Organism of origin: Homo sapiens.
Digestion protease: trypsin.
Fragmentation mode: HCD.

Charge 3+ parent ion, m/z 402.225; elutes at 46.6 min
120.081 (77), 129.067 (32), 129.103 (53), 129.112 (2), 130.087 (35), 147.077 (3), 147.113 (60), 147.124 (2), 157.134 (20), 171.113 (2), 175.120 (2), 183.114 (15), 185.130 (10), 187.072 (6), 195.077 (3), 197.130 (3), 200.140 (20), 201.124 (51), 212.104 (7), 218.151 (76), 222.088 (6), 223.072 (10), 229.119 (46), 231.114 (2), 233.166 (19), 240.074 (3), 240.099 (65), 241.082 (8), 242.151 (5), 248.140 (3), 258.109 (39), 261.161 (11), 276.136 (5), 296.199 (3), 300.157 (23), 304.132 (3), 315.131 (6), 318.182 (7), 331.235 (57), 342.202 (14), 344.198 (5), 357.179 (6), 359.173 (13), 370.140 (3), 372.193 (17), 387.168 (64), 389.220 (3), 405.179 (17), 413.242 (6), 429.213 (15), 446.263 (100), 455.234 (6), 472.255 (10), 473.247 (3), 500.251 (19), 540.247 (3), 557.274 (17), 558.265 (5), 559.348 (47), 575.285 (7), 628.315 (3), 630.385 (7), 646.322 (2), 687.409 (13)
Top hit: EQFLGALDLAK
Confidence: 99%
From protein: L-dopachrome tautomerase (DCT, P40126) | Protein positions: 139-149 | Measured neutral mass: 1203.653 Da
Fragment matches: 120.08: Imm-F; 129.07: internal-GA; 129.10: y1-H2O; 130.09: y1-NH3; 147.11: y1; 157.13: internal-AL-CO; 171.11: internal-LG; 185.13: internal-AL; 200.14: y2-H2O; 201.12: y2-NH3; 218.15: y2; 229.12: internal-LD; 233.17: internal-FL-CO; 240.10: b2-H2O; 241.08: b2-NH3; 242.15: internal-LGA; 248.14: internal-QF-CO; 258.11: b2; 261.16: internal-FL; 276.14: internal-QF; 300.16: internal-ALD; 318.18: internal-FLG; 331.24: y3; 342.20: internal-LDL; 357.18: internal-GALD; 387.17: b3-H2O; 389.22: internal-QFL; 405.18: b3; 413.24: internal-ALDL; 446.26: y4; 500.25: b4-H2O; 557.27: b5-H2O; 559.35: y5; 575.29: b5; 628.32: b6-H2O; 630.39: y6; 646.32: b6; 687.41: y7